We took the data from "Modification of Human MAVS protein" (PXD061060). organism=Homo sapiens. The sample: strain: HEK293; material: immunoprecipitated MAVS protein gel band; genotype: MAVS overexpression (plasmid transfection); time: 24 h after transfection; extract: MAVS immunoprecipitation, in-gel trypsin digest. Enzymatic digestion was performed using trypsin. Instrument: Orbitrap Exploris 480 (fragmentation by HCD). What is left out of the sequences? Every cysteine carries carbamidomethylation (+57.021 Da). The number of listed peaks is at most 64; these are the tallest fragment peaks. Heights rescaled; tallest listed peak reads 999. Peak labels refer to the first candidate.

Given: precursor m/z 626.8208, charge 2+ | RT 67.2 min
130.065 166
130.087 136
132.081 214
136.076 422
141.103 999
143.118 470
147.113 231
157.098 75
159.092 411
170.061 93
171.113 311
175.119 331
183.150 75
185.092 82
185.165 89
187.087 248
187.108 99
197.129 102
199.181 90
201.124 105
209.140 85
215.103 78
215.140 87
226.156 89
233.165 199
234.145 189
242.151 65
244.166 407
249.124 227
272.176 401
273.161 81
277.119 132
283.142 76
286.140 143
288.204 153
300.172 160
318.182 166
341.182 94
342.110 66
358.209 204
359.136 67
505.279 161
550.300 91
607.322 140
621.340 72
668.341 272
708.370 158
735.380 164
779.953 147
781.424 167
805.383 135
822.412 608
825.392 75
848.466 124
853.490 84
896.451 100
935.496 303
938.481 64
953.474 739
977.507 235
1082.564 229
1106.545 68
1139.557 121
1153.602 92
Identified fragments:
- 147.113: y1 +K
- 244.166: y2 +P
- 358.209: y3 +N
- 505.279: y4 +F
- 668.341: y5 +Y
- 781.424: y6 +I
- 896.451: y7 +D
- 953.474: y8 +G
- 1139.557: y9 +W
- 300.172: b2 +LW
- 130.087: y1-NH3
- 226.156: y2-H2O
- 341.182: y3-NH3
- 272.176: a2
- 286.140: internal-GDI
- 359.136: internal-WGD
- 136.076: immonium Y
- 159.092: immonium W
Possible sequences:
#1 LWGDIYFNPK - 99%
Modified residues: none; Monoisotopic mass: 1251.6288 Da; Mass error: -1.4 ppm; Species: Homo sapiens